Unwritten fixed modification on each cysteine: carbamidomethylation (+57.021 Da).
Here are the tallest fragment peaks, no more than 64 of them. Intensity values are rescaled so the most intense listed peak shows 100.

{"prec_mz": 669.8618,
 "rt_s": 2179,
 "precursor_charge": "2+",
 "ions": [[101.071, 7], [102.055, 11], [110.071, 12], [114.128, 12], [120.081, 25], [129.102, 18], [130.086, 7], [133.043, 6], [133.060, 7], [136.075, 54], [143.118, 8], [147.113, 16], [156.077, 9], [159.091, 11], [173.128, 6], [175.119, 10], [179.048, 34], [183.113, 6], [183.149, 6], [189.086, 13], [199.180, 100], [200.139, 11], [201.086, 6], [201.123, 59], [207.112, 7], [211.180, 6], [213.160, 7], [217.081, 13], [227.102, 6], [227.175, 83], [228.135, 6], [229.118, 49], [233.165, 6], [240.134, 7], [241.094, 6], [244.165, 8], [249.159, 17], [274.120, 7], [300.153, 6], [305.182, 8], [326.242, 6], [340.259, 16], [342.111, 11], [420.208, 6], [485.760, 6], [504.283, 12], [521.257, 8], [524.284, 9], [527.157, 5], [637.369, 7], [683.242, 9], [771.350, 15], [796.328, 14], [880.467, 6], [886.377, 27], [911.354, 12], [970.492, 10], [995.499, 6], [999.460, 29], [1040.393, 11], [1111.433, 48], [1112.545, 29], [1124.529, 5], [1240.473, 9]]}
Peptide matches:
#1 IIILDSYTDSAK | 0.99
Modified residues: none
Elemental formula: C60H99N13O21
Calculated mass: 1337.7078 Da
Share of listed intensity explained: 55%
Backbone bonds with an ion: 8 of 11
Neutral mass: 1337.709 Da
Order not shown by the fragments: S6-Y7, S10-A11
Annotated peaks:
129.102 y1-H2O
130.086 y1-NH3
136.075 Imm-Y
147.113 y1
189.086 int. TD-CO
199.180 a2
200.139 y2-H2O
201.123 y2-NH3
217.081 int. TD
227.175 b2
229.118 int. LD
305.182 y3
340.259 b3
420.208 y4
521.257 y5
771.350 y7
886.377 y8
999.460 y9
1112.545 y10

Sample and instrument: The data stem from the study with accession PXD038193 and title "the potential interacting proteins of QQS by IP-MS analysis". The sample analysed here came from Arabidopsis thaliana. Sample details: material: anthers; time: flower stage 12-15; genotype: wild type; extract: anti-FLAG immunoprecipitation. The protease here was trypsin. Fragmentation: HCD; instrument: LTQ.